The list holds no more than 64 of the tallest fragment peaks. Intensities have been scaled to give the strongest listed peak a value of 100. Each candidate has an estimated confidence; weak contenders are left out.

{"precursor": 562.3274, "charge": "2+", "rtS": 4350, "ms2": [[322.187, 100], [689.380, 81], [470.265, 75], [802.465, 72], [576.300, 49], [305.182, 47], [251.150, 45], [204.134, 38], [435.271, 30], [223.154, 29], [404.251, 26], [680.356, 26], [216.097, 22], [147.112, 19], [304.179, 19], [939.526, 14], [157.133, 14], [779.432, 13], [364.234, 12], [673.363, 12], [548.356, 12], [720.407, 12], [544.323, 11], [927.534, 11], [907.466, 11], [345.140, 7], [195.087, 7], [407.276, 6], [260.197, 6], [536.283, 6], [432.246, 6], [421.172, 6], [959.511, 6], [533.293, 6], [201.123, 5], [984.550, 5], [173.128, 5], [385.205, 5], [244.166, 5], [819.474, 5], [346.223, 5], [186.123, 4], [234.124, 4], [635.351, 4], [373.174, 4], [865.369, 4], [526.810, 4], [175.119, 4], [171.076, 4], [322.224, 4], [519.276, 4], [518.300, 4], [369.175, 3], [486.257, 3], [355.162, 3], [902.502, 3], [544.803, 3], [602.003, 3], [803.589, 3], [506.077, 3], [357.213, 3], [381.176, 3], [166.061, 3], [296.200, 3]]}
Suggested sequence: ALHLIGDVTGK
Estimated probability: 0.99
Other candidates: none in contention
Calculated mass: 1122.6397 Da; Error: +0.5 ppm; Share of listed intensity explained: 76%; Bonds covered: 10 of 10; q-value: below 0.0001; Organism: Bdellovibrio bacteriovorus; Neutral mass: 1122.640 Da
Assigned peaks:
147.11,y1
157.13,a2
173.13,VT-CO internal
186.12,y2-H2O
201.12,VT internal
204.13,y2
223.15,LH-CO internal
251.15,LH internal
304.18,b3-H2O
305.18,y3
322.19,b3
364.23,LHL internal
373.17,GDVT internal
385.21,IGDV internal
404.25,y4
407.28,a4
435.27,b4
470.27,y9++
518.30,y10-NH3++
519.28,y5
526.81,y10++
548.36,b5
576.30,y6
689.38,y7
720.41,b7
802.47,y8
819.47,b8
902.50,b9-H2O
939.53,y9

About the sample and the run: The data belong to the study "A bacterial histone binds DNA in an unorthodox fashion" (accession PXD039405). The sample: organism: Bdellovibrio bacteriovorus; material: cells; extract: whole cell extract; method: Q Exactive, HCD, 120 min gradient. Digest: trypsin. Precursors were fragmented using HCD.